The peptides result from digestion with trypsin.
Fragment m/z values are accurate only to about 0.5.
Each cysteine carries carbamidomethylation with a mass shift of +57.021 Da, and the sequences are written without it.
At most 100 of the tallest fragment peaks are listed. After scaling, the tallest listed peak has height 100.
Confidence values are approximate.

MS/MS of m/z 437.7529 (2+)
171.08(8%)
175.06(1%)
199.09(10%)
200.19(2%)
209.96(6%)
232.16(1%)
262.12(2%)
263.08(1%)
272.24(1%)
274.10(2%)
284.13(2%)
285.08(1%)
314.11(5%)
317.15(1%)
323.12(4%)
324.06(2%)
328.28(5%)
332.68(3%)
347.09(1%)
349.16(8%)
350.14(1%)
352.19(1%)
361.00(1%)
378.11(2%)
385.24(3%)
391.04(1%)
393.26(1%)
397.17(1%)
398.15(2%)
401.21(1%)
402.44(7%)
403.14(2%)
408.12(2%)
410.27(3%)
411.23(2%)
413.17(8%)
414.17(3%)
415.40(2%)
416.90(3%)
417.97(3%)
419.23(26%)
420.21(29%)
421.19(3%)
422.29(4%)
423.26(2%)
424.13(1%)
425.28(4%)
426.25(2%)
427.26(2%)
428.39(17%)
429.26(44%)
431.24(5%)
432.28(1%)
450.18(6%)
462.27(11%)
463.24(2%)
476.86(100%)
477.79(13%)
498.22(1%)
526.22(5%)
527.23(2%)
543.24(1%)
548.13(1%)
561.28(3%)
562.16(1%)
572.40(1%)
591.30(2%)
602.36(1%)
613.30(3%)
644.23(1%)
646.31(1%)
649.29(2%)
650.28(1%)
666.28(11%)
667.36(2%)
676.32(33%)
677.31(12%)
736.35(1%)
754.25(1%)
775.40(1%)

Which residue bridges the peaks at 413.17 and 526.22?
Difference 113.05, in line with leucine or isoleucine (L/I) (residue mass 113.08).

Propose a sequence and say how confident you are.
* VVDVLSSR: secure

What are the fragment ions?
y6 (676.32), y6 M+1 (677.31), y4 (462.27), b2 (199.09), y3 (349.16), b4 (413.17), a2 (171.08), b5 (526.22), b3 (314.11), y5 (561.28), a4 (385.24), b6 (613.30), b4 M+1 (414.17), y4 M+1 (463.24), b5 M+1 (527.23), y5 M+1 (562.16), y3 M+1 (350.14)

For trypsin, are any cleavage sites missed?
No, none.